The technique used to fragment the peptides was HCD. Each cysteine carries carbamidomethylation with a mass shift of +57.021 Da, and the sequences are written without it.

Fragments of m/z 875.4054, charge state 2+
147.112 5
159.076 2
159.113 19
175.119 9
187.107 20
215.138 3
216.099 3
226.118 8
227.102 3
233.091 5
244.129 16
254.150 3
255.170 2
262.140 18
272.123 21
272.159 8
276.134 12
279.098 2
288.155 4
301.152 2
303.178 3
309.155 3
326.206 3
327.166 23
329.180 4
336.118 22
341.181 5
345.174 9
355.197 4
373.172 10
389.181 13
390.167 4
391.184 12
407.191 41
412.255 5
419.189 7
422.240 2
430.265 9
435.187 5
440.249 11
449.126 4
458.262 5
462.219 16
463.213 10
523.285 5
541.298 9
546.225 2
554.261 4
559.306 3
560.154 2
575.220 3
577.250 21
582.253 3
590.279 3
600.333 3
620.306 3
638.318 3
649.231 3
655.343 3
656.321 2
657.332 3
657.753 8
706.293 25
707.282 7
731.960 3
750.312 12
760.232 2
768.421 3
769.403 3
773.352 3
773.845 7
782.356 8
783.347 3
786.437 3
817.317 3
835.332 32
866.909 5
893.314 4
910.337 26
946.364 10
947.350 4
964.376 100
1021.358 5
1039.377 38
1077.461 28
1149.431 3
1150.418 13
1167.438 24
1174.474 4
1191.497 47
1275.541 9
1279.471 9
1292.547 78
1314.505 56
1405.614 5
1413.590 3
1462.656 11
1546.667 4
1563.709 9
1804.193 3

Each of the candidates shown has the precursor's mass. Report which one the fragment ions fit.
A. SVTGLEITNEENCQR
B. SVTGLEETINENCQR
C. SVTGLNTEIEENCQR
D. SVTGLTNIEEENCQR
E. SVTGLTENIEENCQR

D, which is SVTGLTNIEEENCQR. Count the b and y ions that match: 16 for A, 15 for B, 16 for C, 20 for D and 17 for E.

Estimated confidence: firm
Labelled peaks: internal TG 159.076, a2 159.113, y1 175.119, b2 187.107, internal LT 215.138, internal TN 216.099, internal TGL-18 254.150, internal TGL 272.159, b3 288.155, y2 303.178, b4-18 327.166, internal LTN 329.180, b4 345.174, a5 430.265, b5-18 440.249, b5 458.262, y3 463.213, b6-18 541.298, b6 559.306, y4 577.250, b7-18 655.343, b7-17 656.321, y5 706.293, b8-18 768.421, b8-17 769.403, y13-18^2 773.352, y13-17^2 773.845, y13^2 782.356, b8 786.437, y6-18 817.317, y6 835.332, y7-18 946.364, y7-17 947.350, y7 964.376, y8 1077.461, y9-17 1174.474, y9 1191.497, y10-17 1275.541, y10 1292.547, y11 1405.614, y12 1462.656, y13-17 1546.667, y13 1563.709